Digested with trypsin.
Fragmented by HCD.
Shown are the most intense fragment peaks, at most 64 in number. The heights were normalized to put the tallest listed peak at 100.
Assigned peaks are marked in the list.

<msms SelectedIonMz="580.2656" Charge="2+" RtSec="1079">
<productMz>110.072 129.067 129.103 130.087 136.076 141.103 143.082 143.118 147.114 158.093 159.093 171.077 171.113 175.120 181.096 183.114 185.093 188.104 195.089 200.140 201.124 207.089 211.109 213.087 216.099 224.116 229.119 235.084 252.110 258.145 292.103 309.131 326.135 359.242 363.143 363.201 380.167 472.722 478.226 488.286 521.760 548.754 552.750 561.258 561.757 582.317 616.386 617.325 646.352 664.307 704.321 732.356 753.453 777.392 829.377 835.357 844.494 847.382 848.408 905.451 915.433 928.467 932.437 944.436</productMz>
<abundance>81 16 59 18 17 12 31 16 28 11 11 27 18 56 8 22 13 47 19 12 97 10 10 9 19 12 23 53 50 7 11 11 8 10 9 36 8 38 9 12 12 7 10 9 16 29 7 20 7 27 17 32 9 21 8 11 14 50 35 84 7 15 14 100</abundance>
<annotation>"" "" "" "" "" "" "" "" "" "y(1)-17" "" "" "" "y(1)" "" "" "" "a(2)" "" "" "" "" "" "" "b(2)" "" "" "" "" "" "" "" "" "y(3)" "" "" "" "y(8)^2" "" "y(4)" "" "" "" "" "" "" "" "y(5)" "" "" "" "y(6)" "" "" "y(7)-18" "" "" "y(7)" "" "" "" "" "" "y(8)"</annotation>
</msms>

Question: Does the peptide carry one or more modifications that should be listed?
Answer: No modification to report.

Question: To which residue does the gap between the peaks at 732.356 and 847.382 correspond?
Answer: Gap: 115.026 | Match: aspartate (D) | Residue mass: 115.027

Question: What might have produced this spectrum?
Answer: NTPDDEEALR, 99%
Likely interfering peptide: NHGAIWDTSR [z=2] - b(2) 252.110, b(3) 309.131, y(3) 363.201, b(4) 380.167, y(4) 478.226, y(5) 664.307, y(6) 777.392, y(8) 905.451